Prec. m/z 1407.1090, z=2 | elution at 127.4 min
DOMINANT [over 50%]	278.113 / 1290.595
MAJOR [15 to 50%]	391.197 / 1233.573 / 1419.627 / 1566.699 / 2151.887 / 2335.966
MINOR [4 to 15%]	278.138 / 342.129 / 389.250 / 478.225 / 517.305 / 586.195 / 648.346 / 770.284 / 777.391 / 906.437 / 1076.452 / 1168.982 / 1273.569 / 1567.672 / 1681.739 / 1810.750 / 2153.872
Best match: YNLSPSPEDEDFEGPTEEEMQTLR 99%
Mods: none; Molecular formula: C119H177N29O48S; Calculated monoisotopic mass: 2812.2021 Da; Organism: Saccharomyces cerevisiae; Precursor neutral mass: 2812.203 Da; Order not fixed by the main ion series: Y1-N2, P5-S6, P7-D9, P15-E17, T22-R24
Peak assignments: 278.113 -> b2, 342.129 -> int PED, 389.250 -> y3, 391.197 -> b3, 478.225 -> b4, 517.305 -> y4, 586.195 -> int PEDED, 648.346 -> y5, 777.391 -> y6, 906.437 -> y7, 1076.452 -> y18^2+, 1233.573 -> y10, 1273.569 -> y11-NH3, 1290.595 -> y11, 1419.627 -> y12, 1566.699 -> y13, 1681.739 -> y14, 1810.750 -> y15, 2151.887 -> y18, 2335.966 -> y20

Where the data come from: Sample from Saccharomyces cerevisiae. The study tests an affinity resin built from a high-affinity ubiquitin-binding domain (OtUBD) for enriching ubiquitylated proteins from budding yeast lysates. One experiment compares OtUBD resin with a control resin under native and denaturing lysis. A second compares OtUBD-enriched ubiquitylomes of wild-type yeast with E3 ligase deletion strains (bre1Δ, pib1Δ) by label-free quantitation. Sample details: material: whole cell lysate, affinity pulldown eluate; medium: YPD; time: mid-exponential phase. The protease here was trypsin. MS instrument: Q Exactive.